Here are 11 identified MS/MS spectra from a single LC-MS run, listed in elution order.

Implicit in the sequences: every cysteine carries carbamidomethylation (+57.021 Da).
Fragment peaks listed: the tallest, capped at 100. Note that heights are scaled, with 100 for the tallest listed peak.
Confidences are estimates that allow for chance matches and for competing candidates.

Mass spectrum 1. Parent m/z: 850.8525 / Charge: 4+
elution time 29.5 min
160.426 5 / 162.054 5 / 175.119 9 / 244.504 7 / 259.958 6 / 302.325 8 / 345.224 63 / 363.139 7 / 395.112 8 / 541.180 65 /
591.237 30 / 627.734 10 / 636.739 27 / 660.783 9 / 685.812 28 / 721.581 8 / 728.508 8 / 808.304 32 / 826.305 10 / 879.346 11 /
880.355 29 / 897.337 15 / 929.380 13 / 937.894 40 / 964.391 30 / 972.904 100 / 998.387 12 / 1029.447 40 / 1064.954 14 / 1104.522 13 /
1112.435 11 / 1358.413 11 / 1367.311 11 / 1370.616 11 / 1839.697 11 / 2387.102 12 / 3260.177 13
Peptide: HCDQPSTATNCAIANGGCDHECQNNKDGLR (fairly confident)
Elemental formula: C130H206N48O52S4
Theoretical neutral mass: 3399.3834 Da
Precursor mass error: -0.7 ppm
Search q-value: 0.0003
Ions assigned:
* 972.904 = y17++
* 541.180 = b4
* 345.224 = y3
* 1029.447 = y18++
* 808.304 = b7-H2O
* 964.391 = y17-NH3++
* 880.355 = y15++
* 685.812 = y11++
* 636.739 = b11++
* 897.337 = b8
* 1064.954 = y19++
* 1104.522 = y9
* 998.387 = b9
* 1112.435 = b10
* 1370.616 = y11
* 879.346 = b8-H2O
* 627.734 = b11-H2O++
* 826.305 = b7
* 175.119 = y1
* 395.112 = b3-H2O
* 363.139 = b6++

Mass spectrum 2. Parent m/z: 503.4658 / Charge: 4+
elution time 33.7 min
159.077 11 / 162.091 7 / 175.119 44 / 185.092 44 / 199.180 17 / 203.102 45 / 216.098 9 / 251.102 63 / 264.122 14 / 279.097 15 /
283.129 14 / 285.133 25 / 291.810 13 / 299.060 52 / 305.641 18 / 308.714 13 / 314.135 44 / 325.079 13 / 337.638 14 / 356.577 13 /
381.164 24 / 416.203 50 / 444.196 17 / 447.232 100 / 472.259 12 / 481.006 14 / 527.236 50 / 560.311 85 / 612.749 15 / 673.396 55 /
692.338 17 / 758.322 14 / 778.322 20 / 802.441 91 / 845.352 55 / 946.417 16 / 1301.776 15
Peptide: HFNQM(ox)LDYTSAENHCK (confident)
Elemental formula: C84H123N25O29S2
Theoretical neutral mass: 2009.8360 Da
Precursor mass error: -0.9 ppm
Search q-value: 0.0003
Ions assigned:
* 845.352 = y7
* 527.236 = b4
* 285.133 = b2
* 381.164 = b3-H2O
* 444.196 = y3
* 946.417 = y8
* 612.749 = y10++
* 264.122 = b4++
* 758.322 = y6
* 337.638 = b5++
Likely co-fragmented peptide: TTELISANR [z=2] - y1 175.119, b2 203.102, y4 447.232, y5 560.311, y6 673.396, y7 802.441

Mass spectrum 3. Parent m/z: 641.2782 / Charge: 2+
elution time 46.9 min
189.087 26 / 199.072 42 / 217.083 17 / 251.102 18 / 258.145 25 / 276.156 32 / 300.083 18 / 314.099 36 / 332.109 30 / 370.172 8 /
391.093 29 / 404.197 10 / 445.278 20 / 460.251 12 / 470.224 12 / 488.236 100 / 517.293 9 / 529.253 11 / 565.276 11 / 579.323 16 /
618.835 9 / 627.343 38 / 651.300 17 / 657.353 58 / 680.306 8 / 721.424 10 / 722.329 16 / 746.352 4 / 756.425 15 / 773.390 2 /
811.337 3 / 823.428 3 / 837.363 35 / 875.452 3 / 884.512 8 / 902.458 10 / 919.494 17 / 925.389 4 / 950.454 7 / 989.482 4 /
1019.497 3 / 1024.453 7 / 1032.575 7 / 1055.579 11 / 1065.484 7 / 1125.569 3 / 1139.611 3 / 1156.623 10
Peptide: DTDIDAYPDEK (confident)
Elemental formula: C54H80N12O24
Theoretical neutral mass: 1280.5408 Da
Precursor mass error: +0.8 ppm
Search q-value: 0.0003
Ions assigned:
* 488.236 = y4
* 199.072 = b2-H2O
* 314.099 = b3-H2O
* 837.363 = y7
* 276.156 = y2
* 332.109 = b3
* 189.087 = a2
* 258.145 = y2-H2O
* 651.300 = y5
* 217.083 = b2
* 722.329 = y6
* 470.224 = y4-H2O
* 950.454 = y8
* 1065.484 = y9
Likely co-fragmented peptide: DCDYLPTGNKVPRPCK [z=3] - b3 391.093, y3 404.197, y5 657.353, y6 756.425, y7 884.512, y9 1055.579, y10 1156.623

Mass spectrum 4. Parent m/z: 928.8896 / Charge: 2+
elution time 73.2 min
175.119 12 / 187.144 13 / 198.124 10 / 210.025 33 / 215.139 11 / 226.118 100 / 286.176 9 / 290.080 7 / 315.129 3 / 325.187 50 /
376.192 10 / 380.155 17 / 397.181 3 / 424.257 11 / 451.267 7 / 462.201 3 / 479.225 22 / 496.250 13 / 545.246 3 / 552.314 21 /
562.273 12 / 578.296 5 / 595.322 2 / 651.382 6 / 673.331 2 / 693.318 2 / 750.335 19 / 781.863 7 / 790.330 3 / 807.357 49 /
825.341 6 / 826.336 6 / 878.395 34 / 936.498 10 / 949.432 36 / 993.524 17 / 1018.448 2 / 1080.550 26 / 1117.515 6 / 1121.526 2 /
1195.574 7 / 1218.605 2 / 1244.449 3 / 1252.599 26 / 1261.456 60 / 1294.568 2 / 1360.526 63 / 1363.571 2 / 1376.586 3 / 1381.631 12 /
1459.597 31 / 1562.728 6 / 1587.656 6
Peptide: EDACEGDSGGPMVTLYR (confident)
Elemental formula: C75H117N21O30S2
Theoretical neutral mass: 1855.7717 Da
Precursor mass error: -3.8 ppm
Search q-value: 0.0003
Ions assigned:
* 1080.550 = y10
* 1252.599 = y12
* 552.314 = y4
* 993.524 = y9
* 175.119 = y1
* 1381.631 = y13
* 936.498 = y8
* 1195.574 = y11
* 451.267 = y3
* 651.382 = y5

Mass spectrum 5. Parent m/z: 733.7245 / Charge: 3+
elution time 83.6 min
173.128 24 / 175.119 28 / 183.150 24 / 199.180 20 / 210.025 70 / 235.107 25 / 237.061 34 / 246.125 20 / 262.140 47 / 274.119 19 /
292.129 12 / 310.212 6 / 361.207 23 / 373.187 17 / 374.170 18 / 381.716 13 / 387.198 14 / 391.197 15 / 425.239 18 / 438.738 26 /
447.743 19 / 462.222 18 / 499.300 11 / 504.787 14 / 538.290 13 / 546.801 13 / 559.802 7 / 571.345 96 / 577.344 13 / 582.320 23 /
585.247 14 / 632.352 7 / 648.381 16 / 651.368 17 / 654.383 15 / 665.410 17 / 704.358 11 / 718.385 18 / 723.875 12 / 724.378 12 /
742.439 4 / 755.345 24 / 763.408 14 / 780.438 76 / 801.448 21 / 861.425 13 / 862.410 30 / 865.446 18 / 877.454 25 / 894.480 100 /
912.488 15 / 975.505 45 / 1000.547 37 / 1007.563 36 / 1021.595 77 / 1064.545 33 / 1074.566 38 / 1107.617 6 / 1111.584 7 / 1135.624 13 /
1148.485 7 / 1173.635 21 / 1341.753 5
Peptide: QVRPIADNLQAQFM(ox)PLVDK (confident)
Elemental formula: C97H159N27O29S
Theoretical neutral mass: 2198.1518 Da
Precursor mass error: -0.0 ppm
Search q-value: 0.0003
Ions assigned:
* 894.480 = b8
* 571.345 = y5
* 780.438 = b7
* 262.140 = y2
* 975.505 = y8-H2O
* 1000.547 = y9-CH4SO
* 1007.563 = b9
* 1064.545 = y9
* 438.738 = b8-H2O++
* 877.454 = b8-NH3
* 361.207 = y3
* 801.448 = y7-CH4SO
* 447.743 = b8++
* 718.385 = y6
* 425.239 = int PLVD
* 865.446 = y7
* 665.410 = b6
* 648.381 = b6-NH3
* 654.383 = y6-CH4SO
* 763.408 = b7-NH3
* 1135.624 = b10
* 381.716 = b7-H2O++
* 577.344 = b5-NH3
* 559.802 = b10-NH3++
* 310.212 = int PLV

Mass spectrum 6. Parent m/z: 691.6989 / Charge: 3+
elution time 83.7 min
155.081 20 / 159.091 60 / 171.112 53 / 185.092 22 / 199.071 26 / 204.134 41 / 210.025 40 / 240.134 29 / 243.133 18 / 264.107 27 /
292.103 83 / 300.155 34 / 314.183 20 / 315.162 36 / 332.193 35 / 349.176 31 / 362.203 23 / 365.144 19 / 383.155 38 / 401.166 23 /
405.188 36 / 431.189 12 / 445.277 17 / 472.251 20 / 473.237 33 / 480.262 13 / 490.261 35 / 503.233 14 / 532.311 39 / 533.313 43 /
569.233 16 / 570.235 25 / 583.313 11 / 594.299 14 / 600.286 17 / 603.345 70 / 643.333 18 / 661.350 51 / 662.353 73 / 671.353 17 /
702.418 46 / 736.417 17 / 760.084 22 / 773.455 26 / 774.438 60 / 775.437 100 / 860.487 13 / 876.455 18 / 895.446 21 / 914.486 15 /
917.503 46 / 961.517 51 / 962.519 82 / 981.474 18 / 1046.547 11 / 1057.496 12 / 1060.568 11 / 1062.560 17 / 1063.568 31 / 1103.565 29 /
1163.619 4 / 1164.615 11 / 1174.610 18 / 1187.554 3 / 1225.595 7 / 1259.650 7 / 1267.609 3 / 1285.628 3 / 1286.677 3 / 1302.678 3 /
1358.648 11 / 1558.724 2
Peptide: GLELTGSIQAGEGSAVLQQSK (confident)
Elemental formula: C87H149N25O33
Theoretical neutral mass: 2072.0750 Da
Precursor mass error: -0.0 ppm
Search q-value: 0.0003
Ions assigned:
* 603.345 = y5
* 171.112 = b2
* 702.418 = y6
* 917.503 = y9
* 490.261 = y4
* 300.155 = b3
* 473.237 = y4-NH3
* 1103.565 = y11
* 773.455 = y7
* 362.203 = y3
* 472.251 = y4-H2O
* 1174.610 = y12
* 860.487 = y8
* 1046.547 = y10
* 1302.678 = y13
* 1285.628 = y13-NH3

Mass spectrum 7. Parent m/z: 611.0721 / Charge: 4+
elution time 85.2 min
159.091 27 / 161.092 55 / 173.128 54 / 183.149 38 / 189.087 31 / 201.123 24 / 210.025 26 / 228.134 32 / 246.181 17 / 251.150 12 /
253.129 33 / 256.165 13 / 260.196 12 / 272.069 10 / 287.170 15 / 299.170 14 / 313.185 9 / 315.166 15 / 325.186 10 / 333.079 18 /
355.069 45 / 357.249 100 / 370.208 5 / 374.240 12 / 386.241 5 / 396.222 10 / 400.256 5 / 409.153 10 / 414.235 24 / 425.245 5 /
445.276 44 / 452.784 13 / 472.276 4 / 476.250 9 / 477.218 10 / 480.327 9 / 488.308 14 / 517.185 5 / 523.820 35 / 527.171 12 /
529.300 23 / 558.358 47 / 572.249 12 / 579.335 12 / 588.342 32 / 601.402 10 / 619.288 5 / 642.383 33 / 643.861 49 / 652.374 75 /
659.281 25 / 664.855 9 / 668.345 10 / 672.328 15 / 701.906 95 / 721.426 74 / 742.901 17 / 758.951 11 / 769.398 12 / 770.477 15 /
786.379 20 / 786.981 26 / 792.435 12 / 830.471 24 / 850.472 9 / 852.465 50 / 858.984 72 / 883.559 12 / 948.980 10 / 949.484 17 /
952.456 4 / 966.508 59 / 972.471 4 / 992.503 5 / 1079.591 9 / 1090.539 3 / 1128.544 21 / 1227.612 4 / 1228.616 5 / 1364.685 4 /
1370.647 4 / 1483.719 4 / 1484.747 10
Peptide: TSTGNFLHVGVDSNELKIGDPIK (confident)
Elemental formula: C107H173N29O36
Theoretical neutral mass: 2440.2598 Da
Precursor mass error: -0.2 ppm
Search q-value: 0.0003
Ions assigned:
* 357.249 = y3
* 161.092 = a2
* 642.383 = y6
* 189.087 = b2
* 414.235 = int KIGD
* 529.300 = y5
* 742.901 = y14++
* 770.477 = y7
* 260.196 = y2
* 883.559 = y8
* 792.435 = y15++
* 664.855 = y12++
* 472.276 = y4
Likely co-fragmented peptide: AALNMYIAQVK [z=2] - y2 246.181, b3 256.165, b4 370.208, y3 374.240, y4 445.276, y5 558.358, y6 721.426, y7 852.465, y8 966.508, y9 1079.591

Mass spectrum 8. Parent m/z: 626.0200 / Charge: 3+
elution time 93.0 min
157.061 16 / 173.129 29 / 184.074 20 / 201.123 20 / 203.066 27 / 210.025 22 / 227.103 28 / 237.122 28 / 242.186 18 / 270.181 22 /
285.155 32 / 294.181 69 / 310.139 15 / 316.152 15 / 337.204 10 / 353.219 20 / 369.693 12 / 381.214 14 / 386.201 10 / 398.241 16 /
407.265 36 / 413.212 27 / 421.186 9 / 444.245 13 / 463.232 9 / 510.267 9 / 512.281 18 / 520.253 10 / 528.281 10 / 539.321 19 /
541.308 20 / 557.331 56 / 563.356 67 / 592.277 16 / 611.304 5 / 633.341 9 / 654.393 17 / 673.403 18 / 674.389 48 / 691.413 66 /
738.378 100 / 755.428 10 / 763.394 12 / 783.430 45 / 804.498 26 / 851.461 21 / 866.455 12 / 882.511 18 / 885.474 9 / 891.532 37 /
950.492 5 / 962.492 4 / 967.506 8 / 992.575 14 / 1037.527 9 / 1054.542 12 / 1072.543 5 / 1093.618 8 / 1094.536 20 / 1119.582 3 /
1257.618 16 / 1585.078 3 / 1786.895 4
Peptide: SDIKLPETTSIQGVIFK (confident)
Elemental formula: C85H142N20O27
Theoretical neutral mass: 1875.0353 Da
Precursor mass error: +1.5 ppm
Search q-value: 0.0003
Ions assigned:
* 294.181 = y2
* 563.356 = y5
* 691.413 = y6
* 557.331 = b5
* 674.389 = y6-NH3
* 783.430 = b7
* 891.532 = y8
* 407.265 = y3
* 285.155 = int QGV
* 173.129 = int SI-CO
* 227.103 = int PE
* 203.066 = b2
* 804.498 = y7
* 270.181 = int GVI
* 201.123 = int SI
* 539.321 = b5-H2O
* 242.186 = int IK
* 398.241 = int IQGV
* 316.152 = b3
* 992.575 = y9
* 444.245 = b4
* 866.455 = b8-H2O
* 1054.542 = b10-H2O
* 386.201 = int SIQG
* 755.428 = a7
* 1093.618 = y10
* 967.506 = b9-H2O
* 1072.543 = b10
Likely co-fragmented peptide: GKGQGILEVVTYYNELPEVHEK [z=4] - y3 413.212, y4 512.281, b6 541.308, b7 654.393, y6 738.378, y7 851.461, b9 882.511, y10 1257.618

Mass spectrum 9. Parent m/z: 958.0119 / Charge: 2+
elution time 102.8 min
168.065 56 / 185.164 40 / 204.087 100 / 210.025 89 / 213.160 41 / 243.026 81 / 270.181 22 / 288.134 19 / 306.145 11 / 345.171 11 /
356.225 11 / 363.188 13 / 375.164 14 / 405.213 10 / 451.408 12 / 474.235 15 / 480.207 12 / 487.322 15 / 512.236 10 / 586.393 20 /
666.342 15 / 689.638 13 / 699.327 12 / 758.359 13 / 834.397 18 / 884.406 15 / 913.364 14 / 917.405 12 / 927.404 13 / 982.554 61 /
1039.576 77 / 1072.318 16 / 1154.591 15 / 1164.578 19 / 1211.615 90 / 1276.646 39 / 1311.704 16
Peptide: VLGFTSVGDGPPSDVLQVK (fairly confident)
Elemental formula: C86H139N21O28
Theoretical neutral mass: 1914.0098 Da
Precursor mass error: -0.3 ppm
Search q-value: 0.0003
Ions assigned:
* 1211.615 = y12
* 1039.576 = y10
* 982.554 = y9
* 213.160 = b2
* 185.164 = a2
* 270.181 = b3
* 586.393 = y5
* 288.134 = int GFT-H2O
* 1154.591 = y11
* 487.322 = y4
* 356.225 = y3-H2O
* 306.145 = int GFT

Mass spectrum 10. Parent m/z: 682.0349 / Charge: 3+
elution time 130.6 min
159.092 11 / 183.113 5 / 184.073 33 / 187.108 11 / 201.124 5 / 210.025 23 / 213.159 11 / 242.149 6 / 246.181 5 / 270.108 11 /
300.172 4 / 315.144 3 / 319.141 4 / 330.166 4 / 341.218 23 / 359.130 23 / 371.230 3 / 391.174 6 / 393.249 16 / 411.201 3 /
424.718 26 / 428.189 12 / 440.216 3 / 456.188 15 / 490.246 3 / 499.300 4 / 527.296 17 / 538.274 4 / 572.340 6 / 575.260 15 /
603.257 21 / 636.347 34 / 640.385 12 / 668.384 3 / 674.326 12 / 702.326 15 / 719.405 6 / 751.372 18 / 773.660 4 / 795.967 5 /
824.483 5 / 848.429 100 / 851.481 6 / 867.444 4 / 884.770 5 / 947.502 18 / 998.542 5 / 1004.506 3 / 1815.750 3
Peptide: VIQWLQTEVVPDGWFVK (confident)
Elemental formula: C99H146N22O25
Theoretical neutral mass: 2043.0829 Da
Precursor mass error: -0.0 ppm
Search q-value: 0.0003
Ions assigned:
* 848.429 = y7
* 636.347 = y5
* 424.718 = y7++
* 341.218 = b3
* 603.257 = int PDGWF
* 751.372 = y6
* 947.502 = y8
* 527.296 = b4
* 393.249 = y3
* 702.326 = int PDGWFV
* 456.188 = int PDGW
* 640.385 = b5
* 213.159 = b2
* 159.092 = immonium W
* 270.108 = int PDG
* 851.481 = b7-H2O
* 242.149 = int IQ
* 391.174 = int GWF
* 246.181 = y2
* 330.166 = int TEV
* 300.172 = int WL
* 499.300 = a4
* 490.246 = int GWFV
* 315.144 = int QW

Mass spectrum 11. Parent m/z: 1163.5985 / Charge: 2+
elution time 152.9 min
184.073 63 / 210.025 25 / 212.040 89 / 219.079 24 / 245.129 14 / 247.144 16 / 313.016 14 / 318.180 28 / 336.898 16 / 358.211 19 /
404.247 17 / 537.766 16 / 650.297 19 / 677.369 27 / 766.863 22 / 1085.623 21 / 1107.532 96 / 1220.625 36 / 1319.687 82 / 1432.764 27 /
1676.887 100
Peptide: VFAM(ox)ANPFIVISEDVLCSAVK (fairly confident)
Elemental formula: C105H168N24O31S2
Theoretical neutral mass: 2325.1749 Da
Precursor mass error: +3.3 ppm
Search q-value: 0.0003
Ions assigned:
* 1676.887 = y15
* 1107.532 = y10
* 1319.687 = y12
* 1220.625 = y11
* 318.180 = b3
* 677.369 = y6
* 1432.764 = y13
* 219.079 = int AM(ox)
* 650.297 = b6
* 358.211 = int PFI
* 404.247 = y4
* 247.144 = b2
* 245.129 = int PF

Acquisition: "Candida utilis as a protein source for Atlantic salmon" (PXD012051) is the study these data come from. The origin of the sample is Salmo salar. Conditions of this sample: material: blood plasma. Peptides were produced with trypsin as the protease. Data were collected on Q Exactive.